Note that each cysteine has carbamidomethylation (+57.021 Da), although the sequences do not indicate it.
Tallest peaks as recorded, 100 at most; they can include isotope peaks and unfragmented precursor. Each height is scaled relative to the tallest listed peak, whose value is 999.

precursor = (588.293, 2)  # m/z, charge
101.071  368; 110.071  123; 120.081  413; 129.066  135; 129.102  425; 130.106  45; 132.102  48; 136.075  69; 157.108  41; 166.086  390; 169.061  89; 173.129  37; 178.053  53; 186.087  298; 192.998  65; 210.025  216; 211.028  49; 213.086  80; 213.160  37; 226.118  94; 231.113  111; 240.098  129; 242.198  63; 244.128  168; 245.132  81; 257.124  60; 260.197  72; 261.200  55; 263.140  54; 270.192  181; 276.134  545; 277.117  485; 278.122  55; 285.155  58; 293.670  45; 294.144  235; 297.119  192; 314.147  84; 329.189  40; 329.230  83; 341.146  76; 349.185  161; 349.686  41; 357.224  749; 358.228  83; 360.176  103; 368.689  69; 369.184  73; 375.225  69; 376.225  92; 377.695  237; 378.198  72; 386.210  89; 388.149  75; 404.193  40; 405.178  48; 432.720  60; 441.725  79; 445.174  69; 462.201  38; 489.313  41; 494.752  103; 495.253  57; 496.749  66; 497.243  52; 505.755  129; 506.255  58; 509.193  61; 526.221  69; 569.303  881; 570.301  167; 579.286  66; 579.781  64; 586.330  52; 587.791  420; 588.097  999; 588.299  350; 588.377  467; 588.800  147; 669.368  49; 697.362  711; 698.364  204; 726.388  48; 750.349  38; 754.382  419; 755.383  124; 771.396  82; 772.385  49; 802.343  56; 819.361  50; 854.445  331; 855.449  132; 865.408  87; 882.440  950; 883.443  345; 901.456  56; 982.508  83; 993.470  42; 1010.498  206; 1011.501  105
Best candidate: RISPDQGQQF 0.99
Molecular formula: C50H78N16O17; Theoretical neutral mass: 1174.5731 Da; Intensity explained: 63%; Backbone bonds with an ion: 7 of 9; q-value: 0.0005; Protein: Clathrin heavy chain 1 (CLTC, Q00610); Location: 523-532; Taxon: Homo sapiens; Observed mass: 1174.571 Da; Stretches of unproven order: R1-I2, P4-D5
Marked peaks:
- 166.086: y1
- 294.144: y2
- 819.361: y7
- 270.192: b2
- 357.224: b3
- 569.303: b5
- 285.155: b5 2+
- 697.362: b6
- 349.185: b6 2+
- 754.382: b7
- 377.695: b7 2+
- 882.440: b8
- 441.725: b8 2+
- 1010.498: b9
- 505.755: b9 2+
- 276.134: y2-H2O
- 277.117: y2-NH3
- 404.193: y3-H2O
- 405.178: y3-NH3
- 462.201: y4-NH3
- 802.343: y7-NH3
- 368.689: b7-H2O 2+
- 369.184: b7-NH3 2+
- 865.408: b8-NH3
- 432.720: b8-H2O 2+
- 993.470: b9-NH3
- 496.749: b9-H2O 2+
- 497.243: b9-NH3 2+
- 242.198: a2
- 329.230: a3
- 669.368: a6
- 726.388: a7
- 854.445: a8
- 982.508: a9
- 579.286: p-H2O 2+
- 186.087: internal QG
- 213.086: internal PD
- 257.124: internal QQ
- 314.147: internal QGQ
- 341.146: internal PDQ
- 526.221: internal PDQGQ
- 101.071: Imm-Q
- 120.081: Imm-F
- 278.122: y2-NH3 iso1
- 349.686: b6 2+ iso1
- 358.228: b3 iso1
- 378.198: b7 2+ iso1
- 506.255: b9 2+ iso1
- 698.364: b6 iso1
- 755.383: b7 iso1
- 855.449: a8 iso1
- 883.443: b8 iso1
- 1011.501: b9 iso1

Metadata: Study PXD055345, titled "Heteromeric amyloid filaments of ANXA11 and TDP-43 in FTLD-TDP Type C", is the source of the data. organism=Homo sapiens. Sample details: material: prefrontal cortex, sarkosyl-insoluble filament extract; clinical group: FTLD-TDP type C; extract: sarkosyl-insoluble, chymotrypsin digest; fraction: 2. enzyme=chymotrypsin. Run on Q Exactive Plus, fragmented with HCD.